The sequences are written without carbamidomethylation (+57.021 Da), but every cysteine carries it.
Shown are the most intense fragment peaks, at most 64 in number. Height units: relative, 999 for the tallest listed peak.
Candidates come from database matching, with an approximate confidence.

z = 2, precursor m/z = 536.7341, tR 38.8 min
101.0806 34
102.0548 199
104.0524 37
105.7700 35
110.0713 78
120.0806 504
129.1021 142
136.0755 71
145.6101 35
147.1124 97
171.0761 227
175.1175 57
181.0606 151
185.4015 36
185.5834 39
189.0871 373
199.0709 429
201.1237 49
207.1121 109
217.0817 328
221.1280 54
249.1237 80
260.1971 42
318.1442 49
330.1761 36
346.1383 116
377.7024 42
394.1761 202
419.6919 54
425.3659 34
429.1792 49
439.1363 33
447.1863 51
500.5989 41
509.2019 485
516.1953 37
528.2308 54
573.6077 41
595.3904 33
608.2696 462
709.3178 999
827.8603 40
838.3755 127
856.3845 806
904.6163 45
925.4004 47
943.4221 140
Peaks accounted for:
ion	m/z
y1 +K	147.1124
y3 +CS	394.1761
y4 +D	509.2019
y5 +V	608.2696
y6 +T	709.3178
y7 +F	856.3845
y8 +S	943.4221
b2 +[+42.0106]-SS	217.0817
y1-H2O	129.1021
y7-H2O	838.3755
y7-H2O++	419.6919
y8-H2O	925.4004
b2-H2O	199.0709
b3-H2O	346.1383
b4-H2O	447.1863
a1	102.0548
a2	189.0871
internal TV	201.1237
internal FT-CO	221.1280
internal FT	249.1237
imm. F	120.0806
Proposed peptide: [+42.0106]-SSFTVDCSK
Match probability: 99%
Alternative assignments: nothing close
Mods: acetylation on the N-terminus; Error: -0.6 ppm; From protein: Filamin-A (FLNA, P21333); Protein positions: 2576-2584; Organism: Homo sapiens

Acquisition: The sample is from Homo sapiens. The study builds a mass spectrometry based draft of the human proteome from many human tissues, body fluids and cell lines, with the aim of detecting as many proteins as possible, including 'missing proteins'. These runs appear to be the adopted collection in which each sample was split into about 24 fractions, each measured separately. Digestion: trypsin. The fragmentation method was HCD.